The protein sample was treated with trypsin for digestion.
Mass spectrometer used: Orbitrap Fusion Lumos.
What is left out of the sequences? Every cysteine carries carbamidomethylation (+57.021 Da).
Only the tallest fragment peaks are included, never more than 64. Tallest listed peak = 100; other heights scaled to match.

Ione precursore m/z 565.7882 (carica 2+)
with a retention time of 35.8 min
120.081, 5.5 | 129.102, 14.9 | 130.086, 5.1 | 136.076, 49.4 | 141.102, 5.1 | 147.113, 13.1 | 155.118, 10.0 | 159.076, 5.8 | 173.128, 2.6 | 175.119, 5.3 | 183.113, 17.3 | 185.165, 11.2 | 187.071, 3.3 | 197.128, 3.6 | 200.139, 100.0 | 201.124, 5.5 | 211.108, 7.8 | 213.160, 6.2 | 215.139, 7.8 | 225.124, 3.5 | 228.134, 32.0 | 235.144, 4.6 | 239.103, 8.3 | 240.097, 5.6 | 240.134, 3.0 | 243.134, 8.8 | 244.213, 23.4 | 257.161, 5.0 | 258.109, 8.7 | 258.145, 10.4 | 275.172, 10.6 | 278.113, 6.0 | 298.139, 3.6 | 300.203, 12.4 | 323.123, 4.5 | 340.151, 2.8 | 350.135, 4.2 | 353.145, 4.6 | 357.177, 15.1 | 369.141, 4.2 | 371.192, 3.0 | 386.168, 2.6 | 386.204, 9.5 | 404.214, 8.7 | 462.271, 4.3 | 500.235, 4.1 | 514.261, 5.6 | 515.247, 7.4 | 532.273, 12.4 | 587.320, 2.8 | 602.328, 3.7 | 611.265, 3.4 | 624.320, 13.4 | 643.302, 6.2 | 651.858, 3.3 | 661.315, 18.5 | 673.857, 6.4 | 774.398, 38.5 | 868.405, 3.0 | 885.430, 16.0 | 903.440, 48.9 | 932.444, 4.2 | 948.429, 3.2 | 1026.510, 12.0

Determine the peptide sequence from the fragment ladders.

For the precursor at m/z 565.7882 in charge state 2+, the neutral mass is 1129.562 Da.

y ladder, read from the C-terminal end, beginning with water plus a proton (19.018):
y1 147.113: +128.095 = K
y2 275.172: +128.059 = Q
y3 404.214: +129.042 = E
y4 532.273: +128.059 = Q
y5 661.315: +129.042 = E
y6 774.398: +113.083 = L/I
y7 903.440: +129.042 = E
End of the y ladder to MH+: 227.13 = a gap consistent with A + R, or L/I + N, or Q + V

b ions in order from the N-terminus, measured from a proton (1.007):
b2 228.134: +227.127 = a gap consistent with A + R, or L/I + N, or Q + V
b3 357.177: +129.043 = E

From these steps alone: {227.127}ELEQEQK. I and L are not distinguished.

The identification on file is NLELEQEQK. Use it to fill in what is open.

227.127: NL, 227.127 by calculation
Total: 1129.562 Da calculated, 1129.562 Da from the precursor.

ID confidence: high
What each peak is: 129.10 y1-H2O | 130.09 y1-NH3 | 147.11 y1 | 200.14 a2 | 211.11 b2-NH3 | 215.14 int LE-CO | 225.12 int LE-H2O | 228.13 b2 | 240.10 int EQ-H2O | 243.13 int LE | 257.16 y2-H2O | 258.11 int EQ | 258.15 y2-NH3 | 275.17 y2 | 340.15 b3-NH3 | 357.18 b3 | 371.19 int LEQ | 386.17 int QEQ | 386.20 y3-H2O | 404.21 y3 | 500.24 int ELEQ | 514.26 y4-H2O | 515.25 y4-NH3 | 532.27 y4 | 643.30 y5-H2O | 661.32 y5 | 774.40 y6 | 885.43 y7-H2O | 903.44 y7